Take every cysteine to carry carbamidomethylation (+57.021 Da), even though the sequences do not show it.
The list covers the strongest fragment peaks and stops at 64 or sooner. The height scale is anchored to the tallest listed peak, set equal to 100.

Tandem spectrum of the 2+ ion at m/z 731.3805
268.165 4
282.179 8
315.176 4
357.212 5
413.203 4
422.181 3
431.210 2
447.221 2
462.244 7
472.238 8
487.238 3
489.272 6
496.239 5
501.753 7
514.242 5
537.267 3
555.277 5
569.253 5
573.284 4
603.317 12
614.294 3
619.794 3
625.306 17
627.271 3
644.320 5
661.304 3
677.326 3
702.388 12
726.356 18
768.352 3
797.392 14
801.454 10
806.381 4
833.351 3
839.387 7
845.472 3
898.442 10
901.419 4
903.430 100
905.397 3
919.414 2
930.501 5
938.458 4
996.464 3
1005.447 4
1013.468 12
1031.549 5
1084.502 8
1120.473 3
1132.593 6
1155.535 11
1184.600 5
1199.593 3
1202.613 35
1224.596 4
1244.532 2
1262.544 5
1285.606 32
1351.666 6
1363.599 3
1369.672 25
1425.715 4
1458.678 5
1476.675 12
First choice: ETVTTEVVNLSNR
Probability correct: 0.90
Modifications: none | Formula: C60H104N18O24 | Calculated mass: 1460.7471 Da | Mass error: -0.4 ppm | Share of listed intensity explained: 13% | Bonds covered: 7 of 12 | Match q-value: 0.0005 | Protein's organism: Mus musculus
Identified fragments:
413.203  b4-18
431.210  b4
489.272  y4
514.242  b5-18
603.317  y5
661.304  b6
702.388  y6
801.454  y7
930.501  y8
1031.549  y9
1132.593  y10

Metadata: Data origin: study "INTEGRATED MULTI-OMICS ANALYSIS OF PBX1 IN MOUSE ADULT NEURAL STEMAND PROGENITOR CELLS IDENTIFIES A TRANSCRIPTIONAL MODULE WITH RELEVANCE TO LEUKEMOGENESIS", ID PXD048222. The origin of the sample is Mus musculus. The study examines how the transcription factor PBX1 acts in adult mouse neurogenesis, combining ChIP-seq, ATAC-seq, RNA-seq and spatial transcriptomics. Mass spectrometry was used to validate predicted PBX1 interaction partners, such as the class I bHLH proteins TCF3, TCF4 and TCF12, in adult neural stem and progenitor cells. The enzyme used for digestion was trypsin. Spectra were acquired on timsTOF Pro 2. Multiply charged fragments may be listed at their singly charged m/z, since the data were charge-deconvoluted.